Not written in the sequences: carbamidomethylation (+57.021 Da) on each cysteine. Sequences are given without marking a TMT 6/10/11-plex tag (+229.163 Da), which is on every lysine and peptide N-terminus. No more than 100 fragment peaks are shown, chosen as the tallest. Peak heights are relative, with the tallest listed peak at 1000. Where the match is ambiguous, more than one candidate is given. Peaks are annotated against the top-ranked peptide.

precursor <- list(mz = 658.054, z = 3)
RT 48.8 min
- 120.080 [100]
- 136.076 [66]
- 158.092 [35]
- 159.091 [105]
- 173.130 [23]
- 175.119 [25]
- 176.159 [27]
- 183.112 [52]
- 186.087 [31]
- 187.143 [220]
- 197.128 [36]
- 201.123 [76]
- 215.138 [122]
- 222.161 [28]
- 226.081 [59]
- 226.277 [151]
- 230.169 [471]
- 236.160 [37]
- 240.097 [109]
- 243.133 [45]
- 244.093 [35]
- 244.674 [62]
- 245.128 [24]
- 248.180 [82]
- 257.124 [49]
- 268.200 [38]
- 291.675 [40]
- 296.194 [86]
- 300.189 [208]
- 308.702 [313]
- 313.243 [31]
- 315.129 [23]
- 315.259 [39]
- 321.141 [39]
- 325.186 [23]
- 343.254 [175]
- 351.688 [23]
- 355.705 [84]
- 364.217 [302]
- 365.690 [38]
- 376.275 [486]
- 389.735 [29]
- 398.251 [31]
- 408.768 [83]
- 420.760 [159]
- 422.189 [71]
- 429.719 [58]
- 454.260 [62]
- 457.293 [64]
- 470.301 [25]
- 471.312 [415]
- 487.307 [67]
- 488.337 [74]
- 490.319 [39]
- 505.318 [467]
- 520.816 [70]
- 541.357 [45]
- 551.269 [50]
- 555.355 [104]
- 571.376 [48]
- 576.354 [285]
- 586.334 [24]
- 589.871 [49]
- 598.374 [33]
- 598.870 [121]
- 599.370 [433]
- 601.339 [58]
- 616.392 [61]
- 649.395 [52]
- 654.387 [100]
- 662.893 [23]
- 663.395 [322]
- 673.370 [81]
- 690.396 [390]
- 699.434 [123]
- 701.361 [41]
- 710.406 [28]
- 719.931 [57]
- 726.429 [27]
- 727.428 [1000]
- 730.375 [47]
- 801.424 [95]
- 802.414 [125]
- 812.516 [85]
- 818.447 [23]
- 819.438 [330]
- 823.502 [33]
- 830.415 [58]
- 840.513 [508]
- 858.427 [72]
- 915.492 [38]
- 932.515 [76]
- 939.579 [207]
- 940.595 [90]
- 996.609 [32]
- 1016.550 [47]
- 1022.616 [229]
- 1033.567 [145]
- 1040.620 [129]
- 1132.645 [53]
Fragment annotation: 376.275 is y_1 +K | 505.318 is y_2 +E | 576.354 is y_3 +A | 690.396 is y_4 +N | 819.438 is y_5 +E | 932.515 is y_6 +I | 1033.567 is y_7 +T | 1132.645 is y_8 +V | 343.254 is b_1 +L | 471.312 is b_2 +Q | 599.370 is b_3 +Q | 727.428 is b_4 +Q | 840.513 is b_5 +I | 939.579 is b_6 +V | 1040.620 is b_7 +T | 487.307 is y_2-H2O | 673.370 is y_4-NH3 | 801.424 is y_5-H2O | 802.414 is y_5-NH3 | 915.492 is y_6-NH3 | 1016.550 is y_7-NH3 | 710.406 is b_4-NH3 | 1022.616 is b_7-H2O | 315.259 is a_1 | 571.376 is a_3 | 699.434 is a_4 | 812.516 is a_5 | 158.092 is int. NA-CO | 173.130 is int. VT-CO | 183.112 is int. VT-H2O | 186.087 is int. NA | 187.143 is int. TI-CO | 197.128 is int. TI-H2O | 201.123 is int. VT | 215.138 is int. TI | 226.081 is int. EN-H2O | 243.133 is int. IE | 244.093 is int. EN | 257.124 is int. QQ | 315.129 is int. ENA | 230.169 is tag ion
Best hit: LQQQIVTIENAEK 99%
PTMs: only the fixed ones | Molecular formula: C81[13C]8H152N20[15N]2O27 | Calculated monoisotopic mass: 1971.1406 Da | Bonds covered: 12 of 12 | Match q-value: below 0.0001 | Species: Homo sapiens | Residues the ladder does not order: none

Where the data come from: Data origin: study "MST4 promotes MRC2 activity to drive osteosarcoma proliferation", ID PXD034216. The sample was obtained from Homo sapiens. Conditions of this sample: strain: SaOS-2; material: osteosarcoma cells; tmt mix: MST4 overexpression and empty vector control, three replicates each. Proteolytic enzyme: trypsin. Mass spectrometer Orbitrap Fusion, fragmentation HCD.